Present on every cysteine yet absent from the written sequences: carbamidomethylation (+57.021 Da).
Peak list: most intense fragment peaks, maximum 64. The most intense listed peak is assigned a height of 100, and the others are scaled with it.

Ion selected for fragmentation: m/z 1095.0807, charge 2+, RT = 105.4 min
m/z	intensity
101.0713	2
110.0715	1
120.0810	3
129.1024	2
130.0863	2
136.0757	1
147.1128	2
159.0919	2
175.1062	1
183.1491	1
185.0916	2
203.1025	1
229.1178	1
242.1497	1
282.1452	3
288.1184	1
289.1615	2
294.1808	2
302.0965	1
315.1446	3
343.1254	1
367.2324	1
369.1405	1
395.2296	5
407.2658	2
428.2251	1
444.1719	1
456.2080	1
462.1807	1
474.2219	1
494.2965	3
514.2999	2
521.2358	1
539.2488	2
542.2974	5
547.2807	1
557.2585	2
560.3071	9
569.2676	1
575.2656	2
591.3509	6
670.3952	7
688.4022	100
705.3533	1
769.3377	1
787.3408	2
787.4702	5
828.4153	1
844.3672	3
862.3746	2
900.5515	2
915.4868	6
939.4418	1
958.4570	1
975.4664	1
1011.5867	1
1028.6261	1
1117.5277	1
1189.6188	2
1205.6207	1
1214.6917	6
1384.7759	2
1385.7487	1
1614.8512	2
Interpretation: TTDSGLTEGIWQLVPPSLFK (confident, 99%)
Modifications: none; Molecular formula: C101H157N23O31; Theoretical neutral mass: 2188.1416 Da; Precursor error: +2.4 ppm; Matched intensity: 77%; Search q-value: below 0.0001; Source protein: BRCA1-A complex subunit RAP80 (UIMC1, Q96RL1); Position in protein: 147-166; Taxon: Homo sapiens; Precursor neutral mass: 2188.147 Da; Order taken from the database: D3-G5, T7-G9, W11-Q12
Peak assignments:
mz,ion
688.4022,y6
670.3952,y6-H2O
1214.6917,y10
591.3509,y5
787.4702,y7
542.2974,int(PPSLF)
395.2296,int(PPSL)
494.2965,y4
844.3672,b9-H2O
315.1446,int(WQ)
120.0810,immonium F
282.1452,int(PPS)
147.1128,y1
294.1808,y2
557.2585,b6-H2O
900.5515,y8
862.3746,b9
185.0916,b2-H2O
575.2656,b6
101.0713,immonium Q
129.1024,y1-H2O
159.0919,immonium W
407.2658,y3
130.0863,y1-NH3
787.3408,b8-H2O
462.1807,b5
288.1184,int(TEG)
242.1497,int(QL)
203.1025,b2
444.1719,b5-H2O
1011.5867,y9-NH3
428.2251,int(IWQ)
975.4664,b10
175.1062,a2

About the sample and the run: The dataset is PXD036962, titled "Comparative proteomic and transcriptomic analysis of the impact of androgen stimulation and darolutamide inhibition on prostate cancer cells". Origin (species): Homo sapiens. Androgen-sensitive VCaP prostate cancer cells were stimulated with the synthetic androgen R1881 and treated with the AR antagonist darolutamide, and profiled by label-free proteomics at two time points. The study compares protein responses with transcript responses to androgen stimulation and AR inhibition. The digest was prepared with trypsin. Fragmentation: HCD; instrument: Q Exactive Plus.